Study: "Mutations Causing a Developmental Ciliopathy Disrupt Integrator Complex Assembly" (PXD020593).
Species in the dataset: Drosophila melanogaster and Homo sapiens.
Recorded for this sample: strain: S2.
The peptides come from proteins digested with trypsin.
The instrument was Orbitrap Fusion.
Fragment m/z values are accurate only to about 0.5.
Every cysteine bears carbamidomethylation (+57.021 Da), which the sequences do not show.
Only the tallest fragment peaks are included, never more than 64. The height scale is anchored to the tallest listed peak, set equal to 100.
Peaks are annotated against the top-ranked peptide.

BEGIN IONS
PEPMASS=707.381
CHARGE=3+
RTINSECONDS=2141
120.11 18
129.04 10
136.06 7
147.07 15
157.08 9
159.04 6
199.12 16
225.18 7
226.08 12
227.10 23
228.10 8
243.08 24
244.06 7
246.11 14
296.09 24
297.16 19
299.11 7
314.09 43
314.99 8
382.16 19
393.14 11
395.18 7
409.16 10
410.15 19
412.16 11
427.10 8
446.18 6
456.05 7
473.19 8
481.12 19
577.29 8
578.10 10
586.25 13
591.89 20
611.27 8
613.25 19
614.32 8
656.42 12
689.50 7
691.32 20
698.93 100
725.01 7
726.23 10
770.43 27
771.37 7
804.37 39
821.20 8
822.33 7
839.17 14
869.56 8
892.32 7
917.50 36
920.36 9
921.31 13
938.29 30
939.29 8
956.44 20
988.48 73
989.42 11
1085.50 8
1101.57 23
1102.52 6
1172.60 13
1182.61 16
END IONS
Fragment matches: 120.11 is immonium F; 129.04 is y1-H2O; 136.06 is immonium Y; 147.07 is y1; 199.12 is b2; 246.11 is y2; 473.19 is y4; 578.10 is b5; 586.25 is y5; 591.89 is y11++; 689.50 is y13-H2O++; 770.43 is y7; 771.37 is y7 iso1; 821.20 is b7-H2O; 839.17 is b7; 869.56 is y8; 920.36 is b8-H2O; 921.31 is b8-NH3; 938.29 is b8; 939.29 is b8 iso1; 956.44 is y9; 1085.50 is y10; 1182.61 is y11
Plausible peptides: {"TPESYFNVPESVALLNIVK": "99%"}
Molecular formula: C98H154N22O30; Calculated monoisotopic mass: 2119.1201 Da; Explained intensity: 30%; Bonds covered: 12 of 18; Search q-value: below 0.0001; Source protein: LD26007p (meso18E, Q9V3Z3); Protein positions: 21-39; Order not fixed by the main ion series: T1-P2, E3-Y5, F6-N7, A13-L14, N16-I17